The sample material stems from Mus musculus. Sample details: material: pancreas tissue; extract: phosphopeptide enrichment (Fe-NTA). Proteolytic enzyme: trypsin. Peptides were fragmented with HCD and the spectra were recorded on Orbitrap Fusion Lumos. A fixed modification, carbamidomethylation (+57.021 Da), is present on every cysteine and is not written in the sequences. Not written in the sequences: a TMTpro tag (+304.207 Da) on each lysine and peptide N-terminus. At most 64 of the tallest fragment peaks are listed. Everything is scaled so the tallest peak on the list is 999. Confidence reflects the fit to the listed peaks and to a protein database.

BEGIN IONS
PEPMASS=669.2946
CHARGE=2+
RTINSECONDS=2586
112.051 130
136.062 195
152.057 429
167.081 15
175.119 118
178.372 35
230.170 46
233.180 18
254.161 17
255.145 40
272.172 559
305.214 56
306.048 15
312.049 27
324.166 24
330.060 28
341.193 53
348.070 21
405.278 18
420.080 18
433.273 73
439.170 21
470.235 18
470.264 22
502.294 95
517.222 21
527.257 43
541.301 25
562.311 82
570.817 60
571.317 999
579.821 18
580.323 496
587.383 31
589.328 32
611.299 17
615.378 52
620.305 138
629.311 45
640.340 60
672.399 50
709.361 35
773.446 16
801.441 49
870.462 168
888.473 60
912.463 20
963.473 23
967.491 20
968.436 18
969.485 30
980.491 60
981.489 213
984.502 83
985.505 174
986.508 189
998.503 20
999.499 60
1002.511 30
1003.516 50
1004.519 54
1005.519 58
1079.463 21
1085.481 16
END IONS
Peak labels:
m/z 175.12: y1
m/z 272.17: y2
m/z 439.17: y3
m/z 433.27: b1
m/z 254.16: y2-18
m/z 255.15: y2-17
m/z 341.19: y3-98
m/z 470.24: y4-98
m/z 527.26: y5-98
m/z 640.34: y6-98
m/z 502.29: b2-98
m/z 615.38: b3-98
m/z 672.40: b4-98
m/z 801.44: b5-98
m/z 968.44: b6-98
m/z 405.28: a1
m/z 620.31: p-98^2+
m/z 305.21: cleaved tag
Shortlist:
#1 QS(+79.97)LGES(+79.97)PR (99%)
Mods: phosphorylation on S2 and phosphorylation on S6; Calculated monoisotopic mass: 1336.5750 Da; Error: -0.3 ppm; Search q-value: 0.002; Neutral mass: 1336.575 Da; Order not shown by the fragments: S2-E5